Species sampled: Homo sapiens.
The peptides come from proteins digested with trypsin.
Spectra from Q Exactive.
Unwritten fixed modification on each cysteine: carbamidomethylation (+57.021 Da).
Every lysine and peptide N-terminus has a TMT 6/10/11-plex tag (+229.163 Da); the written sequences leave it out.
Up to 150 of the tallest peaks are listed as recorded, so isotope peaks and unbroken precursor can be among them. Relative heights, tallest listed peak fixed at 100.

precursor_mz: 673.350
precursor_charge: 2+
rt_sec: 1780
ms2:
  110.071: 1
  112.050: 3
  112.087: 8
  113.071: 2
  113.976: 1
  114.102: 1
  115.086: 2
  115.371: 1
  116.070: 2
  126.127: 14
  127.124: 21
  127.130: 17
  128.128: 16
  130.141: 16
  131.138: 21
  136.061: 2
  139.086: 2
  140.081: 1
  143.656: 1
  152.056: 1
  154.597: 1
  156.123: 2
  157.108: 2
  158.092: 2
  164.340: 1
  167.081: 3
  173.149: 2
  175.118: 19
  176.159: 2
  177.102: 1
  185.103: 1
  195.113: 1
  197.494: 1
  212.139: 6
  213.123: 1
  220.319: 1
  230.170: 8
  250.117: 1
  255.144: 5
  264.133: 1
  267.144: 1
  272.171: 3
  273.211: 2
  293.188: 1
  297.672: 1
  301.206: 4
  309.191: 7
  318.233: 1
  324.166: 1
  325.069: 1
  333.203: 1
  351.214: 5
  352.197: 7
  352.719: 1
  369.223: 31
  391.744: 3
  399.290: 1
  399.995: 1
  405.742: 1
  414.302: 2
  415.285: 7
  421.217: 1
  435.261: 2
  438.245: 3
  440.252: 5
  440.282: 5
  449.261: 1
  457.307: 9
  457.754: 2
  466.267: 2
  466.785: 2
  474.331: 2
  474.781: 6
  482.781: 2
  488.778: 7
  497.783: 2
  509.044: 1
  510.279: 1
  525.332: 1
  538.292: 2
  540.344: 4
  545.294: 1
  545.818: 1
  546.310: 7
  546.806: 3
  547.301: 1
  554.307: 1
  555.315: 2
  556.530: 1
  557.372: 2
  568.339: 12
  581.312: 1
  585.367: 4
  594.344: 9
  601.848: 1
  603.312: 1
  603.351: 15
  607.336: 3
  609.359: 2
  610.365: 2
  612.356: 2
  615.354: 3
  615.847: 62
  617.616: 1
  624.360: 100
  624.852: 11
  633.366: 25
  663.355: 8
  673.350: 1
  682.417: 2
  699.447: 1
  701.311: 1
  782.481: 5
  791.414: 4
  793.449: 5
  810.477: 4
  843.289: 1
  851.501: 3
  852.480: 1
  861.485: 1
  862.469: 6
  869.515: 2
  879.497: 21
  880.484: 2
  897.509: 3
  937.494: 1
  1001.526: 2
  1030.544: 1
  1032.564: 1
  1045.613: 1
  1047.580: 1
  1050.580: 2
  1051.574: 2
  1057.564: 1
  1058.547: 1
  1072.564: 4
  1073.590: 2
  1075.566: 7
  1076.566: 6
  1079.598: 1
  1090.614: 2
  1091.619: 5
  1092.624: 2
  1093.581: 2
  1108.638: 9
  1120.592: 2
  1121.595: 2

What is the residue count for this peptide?
9 residues long.

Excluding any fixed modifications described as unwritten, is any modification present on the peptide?
Yes; phosphorylation on S6.

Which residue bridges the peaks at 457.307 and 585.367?
Difference 128.060, in line with glutamine (Q) (residue mass 128.059).

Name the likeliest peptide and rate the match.
ARQPQS[+79.9663]PPR
Match probability: 99%
Other contenders: -

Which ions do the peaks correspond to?
R-NH3 immonium = 112.087 | reporter ion = 126.127 | reporter ion = 127.124 | reporter ion = 127.130 | reporter ion = 128.128 | reporter ion = 130.141 | reporter ion = 131.138 | y1-H2O = 157.108 | y1-NH3 = 158.092 | y1 = 175.118 | int. PP = 195.113 | tag ion = 230.170 | y2-NH3 = 255.144 | y2 = 272.171 | a1 = 273.211 | b1 = 301.206 | b4-NH3^2 = 333.203 | y3-H2O = 351.214 | y3-NH3 = 352.197 | y3 = 369.223 | b5^2 = 405.742 | y4-H3PO4 = 438.245 | b6-H3PO4^2 = 440.252 | b2-NH3 = 440.282 | b2 = 457.307 | b7-H3PO4^2 = 488.778 | int. RQPQ = 510.279 | a3 = 557.372 | b3-NH3 = 568.339 | b3 = 585.367 | prec-H3PO4^2 = 624.360 | y6-H3PO4 = 663.355 | prec^2 = 673.350 | b4 = 682.417 | a5 = 782.481 | y7-H3PO4 = 791.414 | b5-NH3 = 793.449 | b5 = 810.477 | b6-H3PO4 = 879.497

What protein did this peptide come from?
Pericentrin (PCNT, O95613), residues 3237 to 3245.